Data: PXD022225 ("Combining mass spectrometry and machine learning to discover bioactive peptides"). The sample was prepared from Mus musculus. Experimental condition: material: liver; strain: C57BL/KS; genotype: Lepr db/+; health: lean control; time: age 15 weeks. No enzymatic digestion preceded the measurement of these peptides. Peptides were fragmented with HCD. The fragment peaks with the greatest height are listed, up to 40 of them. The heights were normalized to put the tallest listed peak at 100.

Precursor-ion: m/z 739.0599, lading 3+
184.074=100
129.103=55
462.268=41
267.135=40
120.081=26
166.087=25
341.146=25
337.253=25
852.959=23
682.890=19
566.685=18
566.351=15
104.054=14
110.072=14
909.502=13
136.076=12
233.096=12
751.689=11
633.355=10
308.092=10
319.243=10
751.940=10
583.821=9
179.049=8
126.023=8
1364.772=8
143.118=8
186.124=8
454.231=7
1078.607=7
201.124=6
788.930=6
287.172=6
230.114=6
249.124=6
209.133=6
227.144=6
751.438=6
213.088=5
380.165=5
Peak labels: 166.087 (y1) | 267.135 (y2) | 287.172 (b3) | 583.821 (b11^2+) | 633.355 (b12^2+) | 1364.772 (b13) | 682.890 (b13^2+) | 788.930 (b15^2+) | 852.959 (b16^2+) | 909.502 (b17^2+) | 249.124 (y2-H2O) | 380.165 (y3-H2O) | 341.146 (int. PDQ) | 454.231 (int. PDQL) | 104.054 (immonium M) | 110.072 (immonium H) | 120.081 (immonium F) | 136.076 (immonium Y)
Suggested sequence: TGKPAQYIAVHVVPDQLMTF
Probability correct: 0.90
Formula: C102H159N25O28S
Theoretical neutral mass: 2214.1507 Da
Intensity explained: 41%
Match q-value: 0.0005
Protein: Macrophage migration inhibitory factor (Mif, P34884)
Species: Mus musculus
Measured neutral mass: 2214.158 Da